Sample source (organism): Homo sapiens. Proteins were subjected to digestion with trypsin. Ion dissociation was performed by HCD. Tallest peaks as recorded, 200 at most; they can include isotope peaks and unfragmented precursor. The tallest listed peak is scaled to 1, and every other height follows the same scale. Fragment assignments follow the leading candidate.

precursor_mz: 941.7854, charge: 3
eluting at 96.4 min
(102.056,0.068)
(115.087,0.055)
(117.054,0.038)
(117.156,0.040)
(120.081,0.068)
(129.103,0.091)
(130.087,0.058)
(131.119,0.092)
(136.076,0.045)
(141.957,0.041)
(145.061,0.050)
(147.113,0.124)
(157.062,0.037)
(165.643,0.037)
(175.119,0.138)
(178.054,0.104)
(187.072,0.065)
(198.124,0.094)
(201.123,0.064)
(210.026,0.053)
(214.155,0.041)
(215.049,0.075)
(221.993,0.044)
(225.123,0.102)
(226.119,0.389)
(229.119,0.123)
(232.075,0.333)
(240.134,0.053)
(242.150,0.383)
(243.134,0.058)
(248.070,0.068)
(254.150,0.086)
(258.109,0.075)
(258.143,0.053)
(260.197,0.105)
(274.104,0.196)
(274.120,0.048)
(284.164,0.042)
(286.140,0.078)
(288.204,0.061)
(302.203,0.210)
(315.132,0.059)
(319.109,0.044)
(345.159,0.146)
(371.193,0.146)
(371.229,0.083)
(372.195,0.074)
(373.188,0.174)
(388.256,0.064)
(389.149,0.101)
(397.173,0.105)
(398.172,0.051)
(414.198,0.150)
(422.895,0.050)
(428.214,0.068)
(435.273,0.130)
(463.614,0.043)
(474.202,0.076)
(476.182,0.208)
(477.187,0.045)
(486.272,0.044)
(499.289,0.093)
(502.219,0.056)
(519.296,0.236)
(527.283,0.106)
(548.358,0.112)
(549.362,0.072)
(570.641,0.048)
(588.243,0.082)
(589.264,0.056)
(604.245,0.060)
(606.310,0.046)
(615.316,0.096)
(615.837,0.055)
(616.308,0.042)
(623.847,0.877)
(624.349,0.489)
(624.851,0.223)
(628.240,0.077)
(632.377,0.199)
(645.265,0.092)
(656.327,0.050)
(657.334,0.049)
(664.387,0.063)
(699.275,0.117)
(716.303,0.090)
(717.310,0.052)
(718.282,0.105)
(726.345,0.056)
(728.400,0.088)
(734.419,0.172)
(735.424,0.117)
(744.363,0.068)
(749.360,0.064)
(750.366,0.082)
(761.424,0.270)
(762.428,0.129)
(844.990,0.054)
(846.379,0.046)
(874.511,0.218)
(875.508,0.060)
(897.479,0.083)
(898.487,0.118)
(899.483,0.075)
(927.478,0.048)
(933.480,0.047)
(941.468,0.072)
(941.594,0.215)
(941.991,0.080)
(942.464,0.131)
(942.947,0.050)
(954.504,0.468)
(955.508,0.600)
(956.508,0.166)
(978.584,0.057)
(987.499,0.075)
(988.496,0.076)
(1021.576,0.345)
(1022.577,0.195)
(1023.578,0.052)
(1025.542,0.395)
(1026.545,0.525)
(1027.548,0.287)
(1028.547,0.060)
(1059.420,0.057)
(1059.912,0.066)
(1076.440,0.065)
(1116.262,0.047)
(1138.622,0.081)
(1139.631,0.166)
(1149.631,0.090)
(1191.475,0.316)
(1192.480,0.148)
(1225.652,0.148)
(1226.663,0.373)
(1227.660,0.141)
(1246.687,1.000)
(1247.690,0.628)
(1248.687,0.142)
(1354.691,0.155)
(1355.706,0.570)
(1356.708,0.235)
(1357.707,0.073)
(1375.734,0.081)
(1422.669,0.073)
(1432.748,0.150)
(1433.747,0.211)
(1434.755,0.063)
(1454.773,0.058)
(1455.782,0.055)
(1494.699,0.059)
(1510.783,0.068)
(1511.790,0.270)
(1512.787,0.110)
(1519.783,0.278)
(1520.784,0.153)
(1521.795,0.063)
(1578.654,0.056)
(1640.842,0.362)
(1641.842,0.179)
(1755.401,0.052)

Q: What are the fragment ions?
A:
Imm-E	102.06
Imm-F	120.08
y_1-H2O	129.10
y_1-NH3	130.09
y_1	147.11
b_2	232.08
internal-ISG-H2O	240.13
internal-ISG	258.14
y_2	260.20
internal-SGE	274.10
internal-ASC(cam)	319.11
b_3	345.16
y_3-NH3	371.23
internal-PQF	373.19
y_3	388.26
internal-C(cam)ID	389.15
internal-IENG	414.20
b_4	474.20
internal-SC(cam)ID	476.18
internal-SC(cam)ID+i	477.19
internal-PQFL	486.27
y_4	519.30
b_5	588.24
internal-PQFLE	615.32
y_10(2+)	623.85
y_10(2+)+i	624.35
y_10(2+)+2i	624.85
b_6-NH3	628.24
y_5	632.38
b_6	645.27
b_7-NH3	699.28
b_7	716.30
b_7+i	717.31
internal-PQFLEL	728.40
y_6	761.42
y_6+i	762.43
y_7	874.51
y_7+i	875.51
y_8	1021.58
y_8+i	1022.58
y_8+2i	1023.58
b_10-NH3	1059.42
b_10	1076.44
y_9	1149.63
b_11	1191.48
b_11+i	1192.48
y_10	1246.69
y_10+i	1247.69
y_10+2i	1248.69
y_11	1375.73
y_12	1432.75
y_12+i	1433.75
y_12+2i	1434.76
y_13	1519.78
y_13+i	1520.78
y_13+2i	1521.80

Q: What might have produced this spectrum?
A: AC(cam)IENGASC(cam)IDISGEPQFLELMQLK
ID confidence: 0.99